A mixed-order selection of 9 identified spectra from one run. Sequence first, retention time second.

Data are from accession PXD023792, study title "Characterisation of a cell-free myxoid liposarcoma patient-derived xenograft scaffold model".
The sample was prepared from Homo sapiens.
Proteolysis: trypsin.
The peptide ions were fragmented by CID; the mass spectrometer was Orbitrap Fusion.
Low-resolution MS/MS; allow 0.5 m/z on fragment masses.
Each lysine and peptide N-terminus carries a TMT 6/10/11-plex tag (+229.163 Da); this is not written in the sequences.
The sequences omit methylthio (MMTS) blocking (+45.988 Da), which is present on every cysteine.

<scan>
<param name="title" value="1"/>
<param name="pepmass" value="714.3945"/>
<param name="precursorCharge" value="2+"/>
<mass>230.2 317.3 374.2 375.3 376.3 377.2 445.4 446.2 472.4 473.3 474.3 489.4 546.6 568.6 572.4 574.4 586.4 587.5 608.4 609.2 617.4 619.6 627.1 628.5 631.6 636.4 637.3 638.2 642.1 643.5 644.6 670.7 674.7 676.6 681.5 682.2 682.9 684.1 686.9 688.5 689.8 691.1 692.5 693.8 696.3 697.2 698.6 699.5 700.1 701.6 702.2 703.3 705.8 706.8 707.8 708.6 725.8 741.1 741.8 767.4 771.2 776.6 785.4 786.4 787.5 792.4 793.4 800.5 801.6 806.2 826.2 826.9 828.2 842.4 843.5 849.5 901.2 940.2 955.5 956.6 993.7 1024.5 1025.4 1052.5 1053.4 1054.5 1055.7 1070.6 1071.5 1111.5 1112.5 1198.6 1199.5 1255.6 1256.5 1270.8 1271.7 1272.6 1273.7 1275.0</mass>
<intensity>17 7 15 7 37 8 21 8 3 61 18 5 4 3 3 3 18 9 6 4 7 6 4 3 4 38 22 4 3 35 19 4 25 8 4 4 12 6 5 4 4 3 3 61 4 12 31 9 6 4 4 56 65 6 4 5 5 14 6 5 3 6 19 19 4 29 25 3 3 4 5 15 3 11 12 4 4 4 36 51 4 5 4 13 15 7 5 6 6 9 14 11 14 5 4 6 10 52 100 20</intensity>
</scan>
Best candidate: SGVYCGPLK (very high)
Fragment matches: 317.3 -> b1+; 374.2 -> b2+; 376.3 -> y1+; 377.2 -> y1+ isotope; 445.4 -> a3+; 472.4 -> y2-NH3+; 473.3 -> b3+; 474.3 -> b3+ isotope; 489.4 -> y2+; 586.4 -> y3+; 587.5 -> y3+ isotope; 608.4 -> a4+; 636.4 -> b4+; 643.5 -> y4+; 644.6 -> y4+ isotope; 705.8 -> parent-H2O++; 767.4 -> b5-H2O+; 785.4 -> b5+; 792.4 -> y5+; 842.4 -> b6+; 955.5 -> y6+; 1052.5 -> b8+; 1111.5 -> y8+
Recorded at 63.2 min

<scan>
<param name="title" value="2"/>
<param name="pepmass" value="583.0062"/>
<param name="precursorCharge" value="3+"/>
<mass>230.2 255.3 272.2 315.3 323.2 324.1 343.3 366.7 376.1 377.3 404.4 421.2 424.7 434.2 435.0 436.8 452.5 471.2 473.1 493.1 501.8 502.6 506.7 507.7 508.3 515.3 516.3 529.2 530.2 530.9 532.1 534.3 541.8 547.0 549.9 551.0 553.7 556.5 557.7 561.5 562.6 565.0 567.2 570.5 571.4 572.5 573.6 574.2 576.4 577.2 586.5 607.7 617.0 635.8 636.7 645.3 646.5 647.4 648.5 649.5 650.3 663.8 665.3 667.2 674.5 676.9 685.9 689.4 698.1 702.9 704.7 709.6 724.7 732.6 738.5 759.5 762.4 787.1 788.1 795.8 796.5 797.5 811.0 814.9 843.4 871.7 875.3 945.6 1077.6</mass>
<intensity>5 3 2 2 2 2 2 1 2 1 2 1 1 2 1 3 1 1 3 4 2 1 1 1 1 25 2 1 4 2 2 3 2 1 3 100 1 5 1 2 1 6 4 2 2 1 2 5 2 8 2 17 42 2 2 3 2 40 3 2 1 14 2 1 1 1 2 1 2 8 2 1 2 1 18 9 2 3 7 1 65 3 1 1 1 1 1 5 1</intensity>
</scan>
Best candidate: IGDKLDIICPR (very high)
Fragment matches: 272.2 -> y2+; 343.3 -> b1+; 436.8 -> b4++; 515.3 -> b3+; 534.3 -> y4+; 551.0 -> b6++; 577.2 -> parent-H2O+++; 607.7 -> b7++; 617.0 -> y8++; 647.4 -> y5+; 648.5 -> y5+ isotope; 663.8 -> b8++; 702.9 -> y10++; 738.5 -> b9++; 787.1 -> b10++
Recorded at 75.3 min

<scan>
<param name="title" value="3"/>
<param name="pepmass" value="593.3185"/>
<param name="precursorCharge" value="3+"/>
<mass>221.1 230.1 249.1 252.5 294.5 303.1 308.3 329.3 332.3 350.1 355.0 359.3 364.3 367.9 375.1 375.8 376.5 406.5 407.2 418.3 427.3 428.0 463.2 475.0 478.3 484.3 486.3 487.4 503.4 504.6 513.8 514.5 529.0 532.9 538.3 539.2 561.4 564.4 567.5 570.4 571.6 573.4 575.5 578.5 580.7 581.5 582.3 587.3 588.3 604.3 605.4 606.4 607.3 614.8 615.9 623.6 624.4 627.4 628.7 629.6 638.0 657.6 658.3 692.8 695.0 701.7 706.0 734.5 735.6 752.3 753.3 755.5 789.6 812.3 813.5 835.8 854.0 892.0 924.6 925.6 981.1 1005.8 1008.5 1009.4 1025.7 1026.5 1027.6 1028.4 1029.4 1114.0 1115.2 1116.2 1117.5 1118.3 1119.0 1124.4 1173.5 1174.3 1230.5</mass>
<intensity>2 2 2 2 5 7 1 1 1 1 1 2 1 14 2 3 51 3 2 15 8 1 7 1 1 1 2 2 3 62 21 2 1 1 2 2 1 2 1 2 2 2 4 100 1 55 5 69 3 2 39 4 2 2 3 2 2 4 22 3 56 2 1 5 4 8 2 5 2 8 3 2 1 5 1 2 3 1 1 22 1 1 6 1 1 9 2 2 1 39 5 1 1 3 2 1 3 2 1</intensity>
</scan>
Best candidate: VCNYGLTFTQK (very high)
Fragment matches: 359.3 -> y1-NH3+; 367.9 -> y4-H2O++; 376.5 -> y1+; 418.3 -> y5-H2O++; 427.3 -> y5++; 504.6 -> y2+; 513.8 -> b7++; 578.5 -> b8-H2O++; 587.3 -> b8++; 605.4 -> y3+; 606.4 -> y3+ isotope; 628.7 -> b9-H2O++; 638.0 -> b9++; 701.7 -> b10++; 734.5 -> y4-H2O+; 735.6 -> y4-H2O+ isotope; 752.3 -> y4+; 753.3 -> y4+ isotope; 812.3 -> b5+; 925.6 -> b6+; 1008.5 -> b7-H2O+; 1009.4 -> b7-H2O+ isotope; 1026.5 -> b7+; 1027.6 -> b7+ isotope; 1173.5 -> b8+
Recorded at 73.4 min

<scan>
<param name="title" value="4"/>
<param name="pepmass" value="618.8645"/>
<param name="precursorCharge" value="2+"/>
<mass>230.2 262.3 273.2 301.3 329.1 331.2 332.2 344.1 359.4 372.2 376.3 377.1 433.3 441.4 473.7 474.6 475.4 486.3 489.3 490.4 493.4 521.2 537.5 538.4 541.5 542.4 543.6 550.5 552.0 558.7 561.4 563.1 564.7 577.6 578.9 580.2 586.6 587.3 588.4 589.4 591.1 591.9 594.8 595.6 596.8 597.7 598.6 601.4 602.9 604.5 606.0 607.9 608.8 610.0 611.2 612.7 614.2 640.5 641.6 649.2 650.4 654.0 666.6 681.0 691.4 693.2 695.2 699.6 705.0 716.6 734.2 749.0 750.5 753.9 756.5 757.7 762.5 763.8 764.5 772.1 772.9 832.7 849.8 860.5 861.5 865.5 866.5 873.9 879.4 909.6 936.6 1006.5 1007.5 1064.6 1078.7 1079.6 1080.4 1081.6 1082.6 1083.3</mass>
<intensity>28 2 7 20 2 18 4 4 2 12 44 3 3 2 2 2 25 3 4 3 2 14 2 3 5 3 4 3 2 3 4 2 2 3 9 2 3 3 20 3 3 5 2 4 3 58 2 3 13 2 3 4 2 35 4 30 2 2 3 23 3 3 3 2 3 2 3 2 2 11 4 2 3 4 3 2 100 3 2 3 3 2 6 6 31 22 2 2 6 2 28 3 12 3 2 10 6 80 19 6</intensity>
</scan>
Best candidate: AACQLVK (very high)
Fragment matches: 273.2 -> a1+; 301.3 -> b1+; 372.2 -> b2+; 376.3 -> y1+; 377.1 -> y1+ isotope; 475.4 -> y2+; 521.2 -> b3+; 588.4 -> y3+; 589.4 -> y3+ isotope; 610.0 -> parent-H2O++; 649.2 -> b4+; 650.4 -> b4+ isotope; 716.6 -> y4+; 762.5 -> b5+; 861.5 -> b6+; 865.5 -> y5+; 866.5 -> y5+ isotope; 936.6 -> y6+
Recorded at 60.4 min

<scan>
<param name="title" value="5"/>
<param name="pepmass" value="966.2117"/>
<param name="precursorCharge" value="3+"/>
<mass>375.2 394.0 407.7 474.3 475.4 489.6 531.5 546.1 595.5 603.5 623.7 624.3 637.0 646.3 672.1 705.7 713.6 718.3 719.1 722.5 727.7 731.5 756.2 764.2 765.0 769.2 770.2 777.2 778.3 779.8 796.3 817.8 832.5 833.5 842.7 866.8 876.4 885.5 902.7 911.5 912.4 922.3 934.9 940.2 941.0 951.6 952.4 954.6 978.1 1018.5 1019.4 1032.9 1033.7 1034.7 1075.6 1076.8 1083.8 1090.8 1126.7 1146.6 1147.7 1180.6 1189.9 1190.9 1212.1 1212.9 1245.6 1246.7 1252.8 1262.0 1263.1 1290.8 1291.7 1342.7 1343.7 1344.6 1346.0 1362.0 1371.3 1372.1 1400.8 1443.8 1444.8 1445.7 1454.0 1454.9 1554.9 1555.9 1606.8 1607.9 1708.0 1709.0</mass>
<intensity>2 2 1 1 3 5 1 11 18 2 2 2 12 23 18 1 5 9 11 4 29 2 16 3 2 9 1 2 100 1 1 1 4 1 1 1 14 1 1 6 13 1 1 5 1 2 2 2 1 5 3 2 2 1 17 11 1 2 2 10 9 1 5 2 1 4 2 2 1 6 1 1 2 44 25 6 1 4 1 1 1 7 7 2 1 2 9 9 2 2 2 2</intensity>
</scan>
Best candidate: VKQYLVTYTPVAGGETQEVTVR (very high)
Fragment matches: 375.2 -> y3+; 489.6 -> b4++; 546.1 -> b5++; 595.5 -> b6++; 637.0 -> b7-H2O++; 646.3 -> b7++; 672.1 -> y13++; 722.5 -> y14++; 727.7 -> b8++; 731.5 -> y6+; 769.2 -> b9-H2O++; 778.3 -> b9++; 832.5 -> y7+; 833.5 -> y7+ isotope; 876.4 -> b11++; 911.5 -> b12++; 940.2 -> b13++; 1018.5 -> y9+; 1019.4 -> y9+ isotope; 1075.6 -> y10+; 1076.8 -> y10+ isotope; 1146.6 -> y11+; 1189.9 -> b6+; 1190.9 -> b6+ isotope; 1245.6 -> y12+; 1246.7 -> y12+ isotope; 1342.7 -> y13+; 1343.7 -> y13+ isotope; 1362.0 -> b21++; 1443.8 -> y14+; 1444.8 -> y14+ isotope; 1554.9 -> b9+; 1555.9 -> b9+ isotope; 1606.8 -> y15+; 1607.9 -> y15+ isotope
Recorded at 64.9 min

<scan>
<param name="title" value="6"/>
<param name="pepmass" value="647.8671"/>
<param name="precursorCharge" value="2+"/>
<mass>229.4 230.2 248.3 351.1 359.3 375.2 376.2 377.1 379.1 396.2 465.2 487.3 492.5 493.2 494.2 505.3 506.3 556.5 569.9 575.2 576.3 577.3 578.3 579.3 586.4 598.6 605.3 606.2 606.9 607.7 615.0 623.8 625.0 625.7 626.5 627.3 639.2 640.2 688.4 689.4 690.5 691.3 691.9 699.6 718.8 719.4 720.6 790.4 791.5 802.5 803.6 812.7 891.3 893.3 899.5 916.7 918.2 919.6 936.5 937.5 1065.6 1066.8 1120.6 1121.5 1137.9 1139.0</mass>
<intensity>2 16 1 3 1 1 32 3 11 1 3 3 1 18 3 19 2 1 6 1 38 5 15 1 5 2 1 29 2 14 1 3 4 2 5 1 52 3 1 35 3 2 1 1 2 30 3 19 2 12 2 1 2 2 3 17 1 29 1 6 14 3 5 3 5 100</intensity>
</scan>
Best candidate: CNLLAEK (very high)
Fragment matches: 351.1 -> a1+; 376.2 -> y1+; 377.1 -> y1+ isotope; 379.1 -> b1+; 465.2 -> a2+; 487.3 -> y2-H2O+; 493.2 -> b2+; 494.2 -> b2+ isotope; 505.3 -> y2+; 506.3 -> y2+ isotope; 576.3 -> y3+; 577.3 -> y3+ isotope; 578.3 -> a3+; 606.2 -> b3+; 639.2 -> parent-H2O++; 689.4 -> y4+; 690.5 -> y4+ isotope; 719.4 -> b4+; 720.6 -> b4+ isotope; 790.4 -> b5+; 791.5 -> b5+ isotope; 802.5 -> y5+; 803.6 -> y5+ isotope; 899.5 -> y6-NH3+; 916.7 -> y6+; 919.6 -> b6+
Recorded at 67.1 min

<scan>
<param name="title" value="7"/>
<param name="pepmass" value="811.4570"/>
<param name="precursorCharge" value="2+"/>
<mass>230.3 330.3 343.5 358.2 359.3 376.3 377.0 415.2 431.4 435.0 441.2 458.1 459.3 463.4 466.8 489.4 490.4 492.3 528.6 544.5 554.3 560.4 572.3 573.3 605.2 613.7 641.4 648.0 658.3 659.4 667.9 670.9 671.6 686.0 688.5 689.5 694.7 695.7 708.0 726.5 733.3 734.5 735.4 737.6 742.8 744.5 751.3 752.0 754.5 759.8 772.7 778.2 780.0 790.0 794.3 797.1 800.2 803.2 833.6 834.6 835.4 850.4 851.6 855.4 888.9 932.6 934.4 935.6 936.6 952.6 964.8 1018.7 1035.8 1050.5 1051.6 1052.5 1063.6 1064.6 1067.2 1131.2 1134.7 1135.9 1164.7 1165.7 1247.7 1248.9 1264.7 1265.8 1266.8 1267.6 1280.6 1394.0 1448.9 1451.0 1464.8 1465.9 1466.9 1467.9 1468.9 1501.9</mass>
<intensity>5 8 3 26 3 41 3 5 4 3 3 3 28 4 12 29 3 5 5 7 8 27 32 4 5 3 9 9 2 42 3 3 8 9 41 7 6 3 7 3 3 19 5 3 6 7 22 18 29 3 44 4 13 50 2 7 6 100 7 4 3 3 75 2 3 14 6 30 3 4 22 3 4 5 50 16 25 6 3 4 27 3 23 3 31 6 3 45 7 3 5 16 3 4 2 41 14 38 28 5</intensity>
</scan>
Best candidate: LCIEVTPQSK (high)
Fragment matches: 358.2 -> y1-H2O+; 376.3 -> y1+; 463.4 -> y2+; 492.3 -> b2+; 605.2 -> b3+; 688.5 -> y4+; 689.5 -> y4+ isotope; 734.5 -> b4+; 735.4 -> b4+ isotope; 833.6 -> b5+; 834.6 -> b5+ isotope; 934.4 -> b6+
Recorded at 68.8 min

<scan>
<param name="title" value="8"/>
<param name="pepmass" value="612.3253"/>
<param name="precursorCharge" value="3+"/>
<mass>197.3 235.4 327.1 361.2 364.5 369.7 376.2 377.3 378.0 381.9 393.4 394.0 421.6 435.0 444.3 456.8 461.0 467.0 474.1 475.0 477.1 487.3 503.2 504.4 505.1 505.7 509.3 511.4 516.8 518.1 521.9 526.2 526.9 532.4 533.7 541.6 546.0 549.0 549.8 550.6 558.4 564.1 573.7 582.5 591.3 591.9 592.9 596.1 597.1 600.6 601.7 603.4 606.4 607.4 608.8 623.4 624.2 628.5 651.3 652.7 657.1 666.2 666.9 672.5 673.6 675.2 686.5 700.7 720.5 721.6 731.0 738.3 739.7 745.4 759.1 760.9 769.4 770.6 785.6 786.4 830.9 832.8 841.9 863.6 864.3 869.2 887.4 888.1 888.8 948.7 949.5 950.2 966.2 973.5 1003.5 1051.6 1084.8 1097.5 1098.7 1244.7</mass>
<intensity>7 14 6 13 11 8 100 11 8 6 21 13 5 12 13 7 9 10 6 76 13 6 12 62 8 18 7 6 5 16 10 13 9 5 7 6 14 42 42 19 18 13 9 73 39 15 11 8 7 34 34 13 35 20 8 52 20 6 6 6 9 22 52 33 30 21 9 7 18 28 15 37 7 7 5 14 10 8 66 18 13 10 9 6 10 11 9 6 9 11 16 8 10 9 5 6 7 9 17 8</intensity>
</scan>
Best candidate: GQSGIIYCFSQK (very high)
Fragment matches: 376.2 -> y1+; 377.3 -> y1+ isotope; 393.4 -> b6++; 444.3 -> y5++; 475.0 -> b7++; 487.3 -> y2-NH3+; 504.4 -> y2+; 516.8 -> y6-H2O++; 526.2 -> y6++; 549.0 -> b8++; 582.5 -> y7++; 591.3 -> y3+; 606.4 -> parent-H2O+++; 666.2 -> b10++; 672.5 -> b5+; 720.5 -> y4-H2O+; 738.3 -> y4+; 785.6 -> b6+; 887.4 -> y5+; 948.7 -> b7+; 1097.5 -> b8+; 1244.7 -> b9+
Recorded at 77.1 min

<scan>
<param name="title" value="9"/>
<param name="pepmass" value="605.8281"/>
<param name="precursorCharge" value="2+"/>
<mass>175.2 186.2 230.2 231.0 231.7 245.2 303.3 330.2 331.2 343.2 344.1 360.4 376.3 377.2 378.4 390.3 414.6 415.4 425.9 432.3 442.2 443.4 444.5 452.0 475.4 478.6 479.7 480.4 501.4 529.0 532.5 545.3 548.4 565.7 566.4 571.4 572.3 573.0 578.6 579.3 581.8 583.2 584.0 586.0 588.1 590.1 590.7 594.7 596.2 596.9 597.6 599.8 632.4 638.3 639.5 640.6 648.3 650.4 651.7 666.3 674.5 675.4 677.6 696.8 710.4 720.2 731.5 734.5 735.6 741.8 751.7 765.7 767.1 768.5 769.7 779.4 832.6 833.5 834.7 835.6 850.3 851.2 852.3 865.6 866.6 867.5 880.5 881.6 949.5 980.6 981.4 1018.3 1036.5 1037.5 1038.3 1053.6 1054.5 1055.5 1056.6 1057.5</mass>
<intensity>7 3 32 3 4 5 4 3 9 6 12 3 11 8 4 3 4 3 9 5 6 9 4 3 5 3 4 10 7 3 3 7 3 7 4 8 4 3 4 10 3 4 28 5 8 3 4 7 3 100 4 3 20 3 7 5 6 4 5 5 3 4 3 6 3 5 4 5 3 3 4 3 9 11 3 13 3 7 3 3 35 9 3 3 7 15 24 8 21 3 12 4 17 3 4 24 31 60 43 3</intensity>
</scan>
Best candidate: TCVSLAVSR (very high)
Fragment matches: 175.2 -> y1+; 245.2 -> y2-NH3+; 303.3 -> a1+; 331.2 -> b1+; 343.2 -> y3-H2O+; 344.1 -> y3-NH3+; 432.3 -> y4+; 480.4 -> b2+; 545.3 -> y5+; 579.3 -> b3+; 596.9 -> parent-H2O++; 632.4 -> y6+; 648.3 -> b4-H2O+; 666.3 -> b4+; 731.5 -> y7+; 779.4 -> b5+; 850.3 -> b6+; 851.2 -> b6+ isotope; 880.5 -> y8+; 881.6 -> y8+ isotope; 949.5 -> b7+; 1036.5 -> b8+; 1037.5 -> b8+ isotope
Recorded at 57.3 min